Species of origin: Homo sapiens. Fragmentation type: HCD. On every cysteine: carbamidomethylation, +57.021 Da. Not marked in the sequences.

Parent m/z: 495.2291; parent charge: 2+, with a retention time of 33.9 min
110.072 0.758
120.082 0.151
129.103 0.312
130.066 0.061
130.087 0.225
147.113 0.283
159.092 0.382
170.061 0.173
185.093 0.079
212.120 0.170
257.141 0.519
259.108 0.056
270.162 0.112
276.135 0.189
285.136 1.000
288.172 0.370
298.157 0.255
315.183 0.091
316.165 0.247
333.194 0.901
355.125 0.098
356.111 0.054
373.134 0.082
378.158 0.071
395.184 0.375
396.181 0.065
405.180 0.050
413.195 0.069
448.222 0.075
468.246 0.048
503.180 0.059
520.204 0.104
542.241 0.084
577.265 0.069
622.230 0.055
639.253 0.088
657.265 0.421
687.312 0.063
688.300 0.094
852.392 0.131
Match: HFQEDWK (99%)
PTMs: none | Intensity explained: 79% | Bonds covered: 6 of 6
Matched peaks: 110.072 = immonium H, 120.082 = immonium F, 129.103 = y1-H2O, 130.087 = y1-NH3, 147.113 = y1, 159.092 = immonium W, 257.141 = a2, 276.135 = internal FQ, 285.136 = b2, 315.183 = y2-H2O, 316.165 = y2-NH3, 333.194 = y2, 395.184 = b3-H2O, 405.180 = internal FQE, 413.195 = b3, 448.222 = y3, 520.204 = internal FQED, 542.241 = b4, 577.265 = y4, 639.253 = b5-H2O, 657.265 = b5, 687.312 = y5-H2O, 688.300 = y5-NH3, 852.392 = y6